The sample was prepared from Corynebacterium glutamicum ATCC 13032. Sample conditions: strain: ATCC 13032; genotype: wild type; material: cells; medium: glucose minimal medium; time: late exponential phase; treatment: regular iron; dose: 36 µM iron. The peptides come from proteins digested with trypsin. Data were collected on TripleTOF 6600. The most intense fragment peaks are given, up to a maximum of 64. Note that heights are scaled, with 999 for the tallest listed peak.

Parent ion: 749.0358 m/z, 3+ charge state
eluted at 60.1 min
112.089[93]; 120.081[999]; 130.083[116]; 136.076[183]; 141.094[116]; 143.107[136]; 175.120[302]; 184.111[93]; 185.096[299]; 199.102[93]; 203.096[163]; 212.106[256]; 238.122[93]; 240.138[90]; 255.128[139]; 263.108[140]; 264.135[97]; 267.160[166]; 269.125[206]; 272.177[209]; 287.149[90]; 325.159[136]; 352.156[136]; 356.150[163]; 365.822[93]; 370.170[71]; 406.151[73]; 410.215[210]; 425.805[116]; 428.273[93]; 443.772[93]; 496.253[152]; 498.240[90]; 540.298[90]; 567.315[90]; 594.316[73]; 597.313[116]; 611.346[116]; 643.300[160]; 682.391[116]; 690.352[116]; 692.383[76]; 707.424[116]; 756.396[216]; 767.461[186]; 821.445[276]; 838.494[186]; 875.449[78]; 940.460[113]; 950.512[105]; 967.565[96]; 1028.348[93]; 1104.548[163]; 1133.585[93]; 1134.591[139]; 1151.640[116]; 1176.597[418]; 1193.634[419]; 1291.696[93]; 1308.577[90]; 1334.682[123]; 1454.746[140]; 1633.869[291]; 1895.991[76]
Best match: TTFFDAPNGTPEEAPLERPR
Assignment confidence: highly likely, 90%
Modified residues: none | Theoretical neutral mass: 2244.0811 Da | Mass error: +2.0 ppm | Share of listed intensity explained: 43% | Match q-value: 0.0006 | Organism: Corynebacterium glutamicum | Measured neutral mass: 2244.086 Da | Order not fixed by the main ion series: T1-D5, A6-T10, P11-E13, P15-E17
Annotation:
112.089[93] = Imm-R-NH3; 120.081[999] = Imm-F; 130.083[116] = ?; 136.076[183] = ?; 141.094[116] = ?; 143.107[136] = ?; 175.120[302] = y1; 184.111[93] = ?; 185.096[299] = b2-H2O; 199.102[93] = ?; 203.096[163] = ?; 212.106[256] = ?; 238.122[93] = ?; 240.138[90] = ?; 255.128[139] = ?; 263.108[140] = ?; 264.135[97] = ?; 267.160[166] = ?; 269.125[206] = int(PNG); 272.177[209] = y2; 287.149[90] = ?; 325.159[136] = ?; 352.156[136] = ?; 356.150[163] = int(PEE); 365.822[93] = ?; 370.170[71] = ?; 406.151[73] = ?; 410.215[210] = ?; 425.805[116] = ?; 428.273[93] = y3; 443.772[93] = ?; 496.253[152] = ?; 498.240[90] = ?; 540.298[90] = y4-NH3; 567.315[90] = ?; 594.316[73] = ?; 597.313[116] = y10^2; 611.346[116] = ?; 643.300[160] = ?; 682.391[116] = ?; 690.352[116] = ?; 692.383[76] = ?; 707.424[116] = ?; 756.396[216] = ?; 767.461[186] = y6; 821.445[276] = ?; 838.494[186] = y7; 875.449[78] = ?; 940.460[113] = ?; 950.512[105] = y8-NH3; 967.565[96] = ?; 1028.348[93] = ?; 1104.548[163] = ?; 1133.585[93] = ?; 1134.591[139] = ?; 1151.640[116] = ?; 1176.597[418] = y10-NH3; 1193.634[419] = y10; 1291.696[93] = ?; 1308.577[90] = ?; 1334.682[123] = y12-NH3; 1454.746[140] = ?; 1633.869[291] = y15; 1895.991[76] = ?